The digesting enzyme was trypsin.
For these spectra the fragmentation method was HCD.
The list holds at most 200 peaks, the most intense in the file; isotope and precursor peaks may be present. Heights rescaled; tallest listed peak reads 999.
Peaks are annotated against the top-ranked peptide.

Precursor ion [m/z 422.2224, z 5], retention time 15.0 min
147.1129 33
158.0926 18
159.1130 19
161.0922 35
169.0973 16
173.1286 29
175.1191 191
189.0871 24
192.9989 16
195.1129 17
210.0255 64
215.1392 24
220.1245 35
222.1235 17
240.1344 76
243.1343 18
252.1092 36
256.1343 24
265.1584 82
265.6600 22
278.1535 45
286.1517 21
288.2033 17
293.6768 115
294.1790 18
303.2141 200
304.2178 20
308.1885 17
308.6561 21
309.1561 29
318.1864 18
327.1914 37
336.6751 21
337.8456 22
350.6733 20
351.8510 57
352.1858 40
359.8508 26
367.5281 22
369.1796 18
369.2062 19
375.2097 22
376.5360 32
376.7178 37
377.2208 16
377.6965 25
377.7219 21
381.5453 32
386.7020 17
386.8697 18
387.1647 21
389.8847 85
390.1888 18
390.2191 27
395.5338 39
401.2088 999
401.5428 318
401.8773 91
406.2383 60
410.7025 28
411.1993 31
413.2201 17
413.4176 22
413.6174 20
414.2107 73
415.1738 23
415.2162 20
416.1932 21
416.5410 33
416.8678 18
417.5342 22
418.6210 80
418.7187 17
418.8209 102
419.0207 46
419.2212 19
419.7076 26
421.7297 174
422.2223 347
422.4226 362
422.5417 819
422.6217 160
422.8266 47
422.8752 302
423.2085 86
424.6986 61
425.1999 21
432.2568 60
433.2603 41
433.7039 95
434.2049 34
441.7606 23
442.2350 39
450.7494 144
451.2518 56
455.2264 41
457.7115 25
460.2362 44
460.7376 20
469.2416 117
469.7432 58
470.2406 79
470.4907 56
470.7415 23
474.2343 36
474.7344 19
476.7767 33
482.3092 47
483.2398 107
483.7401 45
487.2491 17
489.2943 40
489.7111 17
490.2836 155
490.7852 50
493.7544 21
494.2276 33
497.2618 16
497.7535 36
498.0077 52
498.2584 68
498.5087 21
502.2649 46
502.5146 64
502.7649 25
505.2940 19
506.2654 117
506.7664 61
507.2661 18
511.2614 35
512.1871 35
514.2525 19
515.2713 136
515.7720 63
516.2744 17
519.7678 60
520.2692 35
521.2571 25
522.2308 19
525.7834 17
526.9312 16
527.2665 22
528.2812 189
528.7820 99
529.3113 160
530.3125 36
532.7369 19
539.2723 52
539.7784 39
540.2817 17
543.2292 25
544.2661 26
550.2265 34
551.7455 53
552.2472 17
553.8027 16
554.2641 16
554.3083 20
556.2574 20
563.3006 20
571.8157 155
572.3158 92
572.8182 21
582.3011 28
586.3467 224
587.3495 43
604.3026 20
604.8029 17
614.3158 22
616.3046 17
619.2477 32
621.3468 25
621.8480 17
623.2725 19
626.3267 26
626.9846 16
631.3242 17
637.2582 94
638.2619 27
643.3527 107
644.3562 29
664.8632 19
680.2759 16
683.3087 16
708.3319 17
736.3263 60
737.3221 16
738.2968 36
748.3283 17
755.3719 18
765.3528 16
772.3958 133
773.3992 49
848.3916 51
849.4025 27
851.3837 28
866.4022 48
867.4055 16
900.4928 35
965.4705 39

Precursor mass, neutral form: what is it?
2106.076 Da [(m/z − 1.00728) × 5].

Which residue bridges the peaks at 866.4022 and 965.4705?
Between the peaks lies a gap of 99.0683, matching valine (V), for which the residue mass is 99.0684.

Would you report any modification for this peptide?
Nope.

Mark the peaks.
mz,ion
175.1191,y1
303.2141,y2
432.2568,y3
529.3113,y4
265.1584,y4²⁺
643.3527,y5
772.3958,y6
386.7020,y6²⁺
900.4928,y7
450.7494,y7²⁺
515.2713,y8²⁺
571.8157,y9²⁺
381.5453,y9³⁺
621.3468,y10²⁺
664.8632,y11²⁺
616.3046,b5
308.6561,b5²⁺
390.1888,b6²⁺
866.4022,b7
433.7039,b7²⁺
965.4705,b8
483.2398,b8²⁺
604.3026,b10²⁺
526.9312,b13³⁺
158.0926,y1-NH3
626.3267,y5-NH3
755.3719,y6-NH3
377.6965,y6-H2O²⁺
442.2350,y7-NH3²⁺
506.2654,y8-H2O²⁺
563.3006,y9-NH3²⁺
848.3916,b7-H2O
424.6986,b7-H2O²⁺
474.2343,b8-H2O²⁺
418.6210,parent-H2O⁵⁺
418.8209,parent-NH3⁵⁺
422.2223,parent⁵⁺
387.1647,internal-DRD
469.2416,internal-KENP
522.2308,internal-RDYS
550.2265,internal-DRDY
265.6600,y4²⁺+i
304.2178,y2+i
419.0207,parent-NH3⁵⁺+i
419.2212,parent-NH3⁵⁺+2i
422.4226,parent⁵⁺+i
422.6217,parent⁵⁺+2i
422.8266,parent⁵⁺+3i
425.1999,b7-H2O²⁺+i
434.2049,b7²⁺+i
451.2518,y7²⁺+i
474.7344,b8-H2O²⁺+i
483.7401,b8²⁺+i
506.7664,y8-H2O²⁺+i
507.2661,y8-H2O²⁺+2i
515.7720,y8²⁺+i
516.2744,y8²⁺+2i
527.2665,b13³⁺+i
530.3125,y4+i
572.3158,y9²⁺+i
572.8182,y9²⁺+2i
604.8029,b10²⁺+i
621.8480,y10²⁺+i
644.3562,y5+i
773.3992,y6+i
849.4025,b7-H2O+i
867.4055,b7+i

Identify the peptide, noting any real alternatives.
TKDRDYSVLEKENPEKR
Confidence in the match: secure, 99%

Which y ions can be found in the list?
y1, y2, y3, y4, y5, y6, y7, y8, y9, y10 and y11.

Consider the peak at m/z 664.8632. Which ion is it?
The peak at m/z 664.8632 is assigned to y11²⁺, which represents the last 11 residues (SVLEKENPEKR), charge 2+.

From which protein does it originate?
E3 ubiquitin-protein ligase RBBP6 (RBBP6, Q7Z6E9), residues 1403 to 1419.